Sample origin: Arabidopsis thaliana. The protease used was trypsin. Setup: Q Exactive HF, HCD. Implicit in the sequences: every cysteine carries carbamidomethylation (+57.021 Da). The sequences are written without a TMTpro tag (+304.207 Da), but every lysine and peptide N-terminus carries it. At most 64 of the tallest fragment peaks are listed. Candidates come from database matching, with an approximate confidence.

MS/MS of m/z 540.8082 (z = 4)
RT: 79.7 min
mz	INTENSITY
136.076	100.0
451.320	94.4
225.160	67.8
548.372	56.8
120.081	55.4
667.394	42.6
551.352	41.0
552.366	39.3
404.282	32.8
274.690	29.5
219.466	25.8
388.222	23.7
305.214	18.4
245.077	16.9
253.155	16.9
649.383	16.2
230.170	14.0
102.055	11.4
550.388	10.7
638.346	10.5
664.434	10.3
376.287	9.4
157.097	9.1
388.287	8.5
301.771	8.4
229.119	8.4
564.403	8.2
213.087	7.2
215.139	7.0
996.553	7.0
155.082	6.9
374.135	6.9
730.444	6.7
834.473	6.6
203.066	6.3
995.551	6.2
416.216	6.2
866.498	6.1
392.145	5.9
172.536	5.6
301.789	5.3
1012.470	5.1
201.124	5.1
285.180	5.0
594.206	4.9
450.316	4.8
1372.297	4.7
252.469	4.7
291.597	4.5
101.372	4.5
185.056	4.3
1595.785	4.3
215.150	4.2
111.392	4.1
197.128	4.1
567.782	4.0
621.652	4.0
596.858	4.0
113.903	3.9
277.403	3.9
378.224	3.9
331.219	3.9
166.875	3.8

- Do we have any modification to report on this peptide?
  No modification to report.

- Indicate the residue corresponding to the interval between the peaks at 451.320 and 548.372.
  Gap: 97.052 | Match: proline (P) | Residue mass: 97.053

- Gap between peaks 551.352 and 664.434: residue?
  Here the gap is 113.082, a match for leucine or isoleucine (L/I) with its residue mass of 113.084.

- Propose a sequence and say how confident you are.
  VFISDEFDELLPK (confident, 99%)

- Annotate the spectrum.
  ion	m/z
immonium E	102.055
immonium F	120.081
y2^2	274.690
whole tag	305.214
DEF-H2O internal	374.135
a1	376.287
DEF internal	392.145
b1	404.282
y1	451.320
y2	548.372
b2	551.352
b3	664.434
b5	866.498

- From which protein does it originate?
  Endoplasmin homolog (HSP90-7, Q9STX5), residues 423 to 435 (other genes whose proteins hold it: 3).

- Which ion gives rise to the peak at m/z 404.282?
  m/z 404.282 is due to b1, that is, the first residue (V), charge 1+.